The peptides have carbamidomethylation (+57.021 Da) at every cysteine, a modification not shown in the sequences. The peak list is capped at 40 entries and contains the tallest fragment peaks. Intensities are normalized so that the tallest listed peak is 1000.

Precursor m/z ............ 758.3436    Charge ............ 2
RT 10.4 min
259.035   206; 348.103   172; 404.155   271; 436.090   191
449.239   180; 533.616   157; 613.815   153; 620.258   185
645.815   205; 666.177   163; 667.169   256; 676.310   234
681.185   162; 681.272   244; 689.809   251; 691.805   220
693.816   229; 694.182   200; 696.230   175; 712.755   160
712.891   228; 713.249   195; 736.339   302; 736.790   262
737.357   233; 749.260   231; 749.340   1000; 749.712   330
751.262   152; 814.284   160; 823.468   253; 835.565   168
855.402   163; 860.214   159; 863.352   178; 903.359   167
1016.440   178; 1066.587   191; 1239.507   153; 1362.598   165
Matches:
#1 ECCDKPLLEKSH, very high
PTMs: only the fixed ones; Molecular formula: C62H102N18O22S2; Precursor error: -8.6 ppm; Explained intensity: 30%; Cleavages seen: 6 of 11; Observed mass: 1514.673 Da; Order not shown by the fragments: D4-K5, P6-L7, E9-H12
Peak labels: 404.155 [CDK internal] | 436.090 [CCD internal] | 613.815 [y10^2] | 693.816 [y11^2] | 749.340 [p-18^2] | 823.468 [y7] | 903.359 [b7] | 1016.440 [b8] | 1066.587 [y9]

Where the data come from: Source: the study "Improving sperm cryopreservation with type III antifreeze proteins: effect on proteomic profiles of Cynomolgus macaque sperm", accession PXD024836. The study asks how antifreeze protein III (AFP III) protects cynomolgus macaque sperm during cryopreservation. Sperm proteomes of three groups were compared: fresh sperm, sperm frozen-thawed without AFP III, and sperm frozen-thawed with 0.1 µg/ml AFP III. Proteolysis: trypsin. Spectra were acquired on timsTOF Pro.